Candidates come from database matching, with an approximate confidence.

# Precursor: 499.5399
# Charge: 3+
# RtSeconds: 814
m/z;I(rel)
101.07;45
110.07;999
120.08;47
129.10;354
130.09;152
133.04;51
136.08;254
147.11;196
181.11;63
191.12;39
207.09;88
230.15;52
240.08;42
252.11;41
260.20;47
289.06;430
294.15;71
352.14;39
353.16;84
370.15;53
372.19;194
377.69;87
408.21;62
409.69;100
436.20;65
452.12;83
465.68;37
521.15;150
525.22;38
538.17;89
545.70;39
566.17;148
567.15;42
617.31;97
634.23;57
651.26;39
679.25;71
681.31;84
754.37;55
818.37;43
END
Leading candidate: HC[Trioxidation]YNIHNC[Carbamidomethyl]IM[Oxidation]K
Probability: 90%
Modifications: trioxidation on C2, carbamidomethylation on C8 and oxidation on M10; Intensity explained: 76%; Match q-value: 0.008; Protein's organism: Mus musculus; Observed mass: 1495.598 Da; Stretches of unproven order: H1-C2
Marked peaks: 110.07 is Imm-H; 289.06 is b_2; 129.10 is y_1-H2O; 136.08 is Imm-Y; 147.11 is y_1; 130.09 is y_1-NH3; 566.17 is b_4; 409.69 is y_6^2+; 617.31 is y_5-CH4SO; 538.17 is a_4; 377.69 is y_6-CH4SO^2+; 681.31 is y_5; 452.12 is b_3; 679.25 is b_5; 294.15 is y_2; 754.37 is y_6-CH4SO; 230.15 is y_2-CH4SO; 133.04 is Imm-C(cam); 818.37 is y_6; 252.11 is internal-HN; 545.70 is b_8^2+; 651.26 is a_5; 525.22 is internal-IHNC[Carbamidomethyl]; 465.68 is b_7^2+

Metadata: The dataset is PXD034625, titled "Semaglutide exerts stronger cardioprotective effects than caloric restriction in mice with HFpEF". Sample: Mus musculus. Sample details: material: blood plasma. Enzyme used for proteolysis: trypsin. Fragmented using HCD.